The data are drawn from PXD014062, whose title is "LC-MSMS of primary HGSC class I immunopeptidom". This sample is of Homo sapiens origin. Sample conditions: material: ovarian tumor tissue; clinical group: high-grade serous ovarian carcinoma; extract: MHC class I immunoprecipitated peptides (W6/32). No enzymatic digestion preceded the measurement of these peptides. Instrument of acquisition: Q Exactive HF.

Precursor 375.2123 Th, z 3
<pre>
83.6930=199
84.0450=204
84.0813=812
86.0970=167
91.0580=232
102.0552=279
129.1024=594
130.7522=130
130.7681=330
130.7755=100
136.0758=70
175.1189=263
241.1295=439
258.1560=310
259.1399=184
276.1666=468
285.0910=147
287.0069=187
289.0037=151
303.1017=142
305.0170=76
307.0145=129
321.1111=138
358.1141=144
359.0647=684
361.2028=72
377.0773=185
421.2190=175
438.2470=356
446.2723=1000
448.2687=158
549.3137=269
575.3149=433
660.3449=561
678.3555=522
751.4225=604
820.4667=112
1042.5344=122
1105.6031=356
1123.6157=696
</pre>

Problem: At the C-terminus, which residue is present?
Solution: It is arginine (R).

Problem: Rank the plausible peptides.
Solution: TRYKEAVTR
ID confidence: 0.99

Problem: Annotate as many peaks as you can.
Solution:
m/z 84.0450: E-H2O immonium
m/z 84.0813: K-NH3 immonium
m/z 102.0552: E immonium
m/z 136.0758: Y immonium
m/z 175.1189: y1
m/z 241.1295: b2-NH3
m/z 258.1560: b2
m/z 259.1399: y2-NH3
m/z 276.1666: y2
m/z 421.2190: b3
m/z 446.2723: y4
m/z 448.2687: int RYK
m/z 549.3137: b4
m/z 575.3149: y5
m/z 660.3449: b5-H2O
m/z 678.3555: b5
m/z 1123.6157: parent

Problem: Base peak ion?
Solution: m/z 446.2723 is assigned as y4, that is, the last 4 residues (AVTR), charge 1+.

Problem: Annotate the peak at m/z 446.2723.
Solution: The signal at m/z 446.2723 corresponds to y4, namely the last 4 residues (AVTR), charge 1+.

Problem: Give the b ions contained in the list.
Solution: b2, b3, b4 and b5.